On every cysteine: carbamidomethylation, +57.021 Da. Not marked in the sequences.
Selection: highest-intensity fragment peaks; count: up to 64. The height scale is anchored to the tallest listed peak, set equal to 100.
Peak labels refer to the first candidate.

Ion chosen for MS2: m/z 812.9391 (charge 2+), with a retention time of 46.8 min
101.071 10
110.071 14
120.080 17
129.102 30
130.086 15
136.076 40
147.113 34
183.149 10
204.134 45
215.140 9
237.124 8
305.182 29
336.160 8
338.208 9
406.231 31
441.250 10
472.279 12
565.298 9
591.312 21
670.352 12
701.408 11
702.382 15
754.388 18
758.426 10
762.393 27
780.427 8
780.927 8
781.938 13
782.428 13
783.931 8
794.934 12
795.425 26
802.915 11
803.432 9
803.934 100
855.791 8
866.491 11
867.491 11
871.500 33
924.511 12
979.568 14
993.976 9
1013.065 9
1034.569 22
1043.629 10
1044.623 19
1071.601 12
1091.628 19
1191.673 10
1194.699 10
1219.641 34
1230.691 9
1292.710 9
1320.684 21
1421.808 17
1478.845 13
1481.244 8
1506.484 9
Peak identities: precursor-H2O²⁺ 803.934; y2 204.134; Imm-Y 136.076; b10 1219.641; y1 147.113; b7 871.500; y4 406.231; y1-H2O 129.102; y3 305.182; b8 1034.569; b11 1320.684; y6 591.312; y7 754.388; Imm-F 120.080; b12-H2O²⁺ 702.382; y1-NH3 130.086; b5 701.408; Imm-Q 101.071; b6 758.426; b3 441.250; a11 1292.710
Peptide candidates:
1. (ac)-LREIFGLYGQTTGK (prob. 0.99)
Mods: acetylation on the N-terminus
Theoretical neutral mass: 1623.8621 Da
Bonds covered: 9 of 13
Precursor neutral mass: 1623.864 Da

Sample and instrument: Origin (species): Homo sapiens. The protease used was trypsin. How were the ions fragmented? By HCD.